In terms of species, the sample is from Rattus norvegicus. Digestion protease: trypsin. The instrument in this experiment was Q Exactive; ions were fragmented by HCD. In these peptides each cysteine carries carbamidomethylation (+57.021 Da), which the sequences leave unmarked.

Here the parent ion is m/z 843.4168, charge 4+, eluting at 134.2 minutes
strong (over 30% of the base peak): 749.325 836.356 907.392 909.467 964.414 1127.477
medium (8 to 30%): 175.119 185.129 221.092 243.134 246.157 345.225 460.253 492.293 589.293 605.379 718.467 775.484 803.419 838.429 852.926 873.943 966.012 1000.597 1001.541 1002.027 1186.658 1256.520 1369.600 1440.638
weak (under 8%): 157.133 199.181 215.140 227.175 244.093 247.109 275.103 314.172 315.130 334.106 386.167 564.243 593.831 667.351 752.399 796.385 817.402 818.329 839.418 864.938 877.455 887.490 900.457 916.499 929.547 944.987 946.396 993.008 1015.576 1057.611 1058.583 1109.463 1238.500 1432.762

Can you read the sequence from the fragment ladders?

The 4+ precursor ion, m/z 843.4168, has neutral mass 3369.638 Da.

Series: y; read from: C-terminus; start: water plus a proton (19.018):
y1 175.119: +156.101 = R
y2 246.157: +71.038 = A
y3 345.225: +99.068 = V
y4 460.253: +115.028 = D
y5 589.293: +129.040 = E
y6 749.325: +160.032 = C(+57.02)
y7 836.356: +87.031 = S
y8 907.392: +71.036 = A
y9 964.414: +57.022 = G
y10 1127.477: +163.063 = Y
y11 1256.520: +129.043 = E
y12 1369.600: +113.080 = L/I
y13 1440.638: +71.038 = A
Subtract the last y ion from the whole peptide (MH+): 1930.01 = a gap that this step does not resolve

In the b series, reading runs from the N-terminus and begins at a proton (1.007):
b2 227.175: +226.168 = tentatively L/I + L/I
b(n) 492.293: +265.118 = a mass that would fit H + Q
b(n) 605.379: +113.086 = L/I
b(n) 718.467: +113.088 = L/I
b(n) 775.484: +57.017 = G
b(n) 929.547: +154.063 = a mass that would fit G + P
b(n) 1000.597: +71.050 = A
b(n) 1057.611: +57.014 = G
b(n) 1186.658: +129.047 = E
b(n) 1432.762: +246.104 = a mass that would fit M(+15.99) + V

From b 1432.762, y 1440.638 and the neutral mass: 498.25 = a gap that this step does not resolve

From these steps alone: [226.168][265.118]LLG[154.063]AGE[246.104][498.25]ALEYGASCEDVAR. Leu and Ile weigh the same, so both are written L.

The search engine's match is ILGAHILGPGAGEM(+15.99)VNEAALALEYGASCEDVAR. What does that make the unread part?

226.168 Da is IL, whose residues add up to 226.168.
265.118 Da is GAH, whose residues add up to 265.117.
154.063 Da is PG, whose residues add up to 154.074.
246.104 Da is M(+15.99)V, whose residues add up to 246.104.
498.25 Da is NEAAL, whose residues add up to 498.244.
Total: 3369.633 Da calculated, 3369.638 Da from the precursor.

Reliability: 0.99
Annotation:
157.133 int. AL-CO
175.119 y1
185.129 int. AL
199.181 a2
215.140 int. LE-CO
221.092 int. YG
227.175 b2
243.134 int. LE
244.093 int. NE
246.157 y2
314.172 int. ALE
315.130 int. NEA
334.106 int. GEM(+15.99)
345.225 y3
386.167 int. NEAA
460.253 y4
492.293 b5
564.243 y10²⁺
589.293 y5
593.831 b13²⁺
605.379 b6
667.351 b14²⁺
718.467 b7
749.325 y6
775.484 b8
836.356 y7
838.429 b17²⁺
864.938 b18-H2O²⁺
873.943 b18²⁺
900.457 b19-H2O²⁺
907.392 y8
909.467 b19²⁺
929.547 b10
946.396 y9-H2O
964.414 y9
966.012 b20²⁺
993.008 b21-NH3²⁺
1000.597 b11
1057.611 b12
1109.463 y10-H2O
1127.477 y10
1186.658 b13
1238.500 y11-H2O
1256.520 y11
1369.600 y12
1432.762 b15
1440.638 y13